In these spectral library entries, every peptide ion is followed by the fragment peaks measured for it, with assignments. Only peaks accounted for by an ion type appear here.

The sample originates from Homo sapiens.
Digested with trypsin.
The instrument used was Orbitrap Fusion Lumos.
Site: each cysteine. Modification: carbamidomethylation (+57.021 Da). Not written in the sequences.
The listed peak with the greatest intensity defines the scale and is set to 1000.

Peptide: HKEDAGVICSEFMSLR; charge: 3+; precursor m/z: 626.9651
175.119/149 = y1
201.123/51 = internal SL
217.081/38 = internal SE
220.075/42 = internal CS-28
246.126/29 = internal IC-28
248.069/37 = internal CS
266.161/70 = b2
271.178/27 = y2-17
274.121/60 = internal IC
288.203/46 = y2
359.103/42 = internal CSE-18
360.178/35 = b7-18^2+
364.149/30 = internal SEF
369.182/152 = b7^2+
375.236/191 = y3
377.113/46 = internal CSE
425.724/37 = b8^2+
506.276/229 = y4
510.231/47 = b4
515.228/55 = y8^2+
581.267/66 = b5
620.275/29 = b6-18
638.290/233 = b6
653.345/539 = y5
709.363/120 = a7
719.347/101 = b7-18
737.358/704 = b7
782.388/330 = y6
832.425/43 = b8-18
850.442/235 = b8
869.419/927 = y7
1011.446/94 = y8-18
1029.450/1000 = y8
1142.533/203 = y9
Conf.: confident

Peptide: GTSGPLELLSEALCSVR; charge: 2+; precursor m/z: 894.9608
175.119/176 = y1
340.187/99 = internal PLE
521.246/164 = y4
634.340/136 = y5
705.367/149 = y6
834.413/233 = y7
921.444/1000 = y8
1034.528/710 = y9
1147.610/836 = y10
1276.652/364 = y11
1486.803/126 = y13
Conf.: confident

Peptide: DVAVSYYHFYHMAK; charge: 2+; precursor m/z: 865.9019
143.118/73 = internal VA-28
147.112/117 = y1
171.112/70 = internal VA
187.107/762 = a2
215.102/773 = b2
218.150/184 = y2
258.143/65 = a3
286.140/1000 = b3
301.130/71 = internal YH
349.190/232 = y3
385.208/113 = b4
448.199/146 = internal YHF
454.230/100 = b5-18
472.243/65 = b5
486.250/206 = y4
579.234/63 = internal FYHM
649.312/210 = y5
673.798/131 = y10^2+
691.816/95 = b11^2+
723.340/69 = y11^2+
758.857/168 = y12^2+
796.380/247 = y6
933.434/370 = y7
935.426/83 = b8
1064.479/68 = b9-18
1082.481/88 = b9
1096.503/328 = y8
1245.564/173 = b10
1259.561/177 = y9
1346.595/709 = y10
1445.663/91 = y11
1516.698/137 = y12
Conf.: confident